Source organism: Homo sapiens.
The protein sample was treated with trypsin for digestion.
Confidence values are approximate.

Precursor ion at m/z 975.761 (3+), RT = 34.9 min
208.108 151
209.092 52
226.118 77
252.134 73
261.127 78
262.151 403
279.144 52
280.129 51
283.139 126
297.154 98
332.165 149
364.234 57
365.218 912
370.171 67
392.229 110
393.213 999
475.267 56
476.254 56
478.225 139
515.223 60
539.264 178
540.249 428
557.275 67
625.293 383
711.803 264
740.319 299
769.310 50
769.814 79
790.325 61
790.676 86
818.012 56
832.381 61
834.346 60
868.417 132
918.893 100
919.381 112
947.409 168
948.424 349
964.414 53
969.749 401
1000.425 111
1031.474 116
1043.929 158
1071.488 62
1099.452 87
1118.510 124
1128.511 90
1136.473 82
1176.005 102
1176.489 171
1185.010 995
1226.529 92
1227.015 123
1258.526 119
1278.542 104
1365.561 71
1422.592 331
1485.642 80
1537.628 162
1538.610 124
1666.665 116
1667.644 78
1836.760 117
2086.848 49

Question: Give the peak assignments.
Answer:
y2 262.151
y4 478.225
y5 625.293
y6 740.319
y7 868.417
y8 1031.474
y9 1118.510
y10 1278.542
y11 1365.561
y12 1422.592
y12++ 711.803
y13 1537.628
y13++ 769.310
y14 1666.665
y16 1836.760
y16++ 918.893
y17++ 1000.425
y18 2086.848
y18++ 1043.929
y20++ 1136.473
y21++ 1185.010
y22++ 1258.526
b2 226.118
b3 297.154
b5 557.275
y19-NH3++ 1099.452
y21-H2O++ 1176.005
y21-NH3++ 1176.489
b2-H2O 208.108
b2-NH3 209.092
b3-H2O 279.144
b3-NH3 280.129
b4-H2O 392.229
b4-NH3 393.213
b5-H2O 539.264
b5-NH3 540.249
b10-H2O 1071.488
b11-H2O 1128.511
b14-H2O 1485.642
precursor-H2O+++ 969.749
int(IM[+15.9949]) 261.127
int(PGQ) 283.139
int(AIM[+15.9949]) 332.165
int(PGQS) 370.171
y13++ 13C 769.814

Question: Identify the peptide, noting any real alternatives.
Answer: QPAIM[+15.9949]PGQSYGLEDGSC[+57.0215]SYKDFSESR (prob. 99%)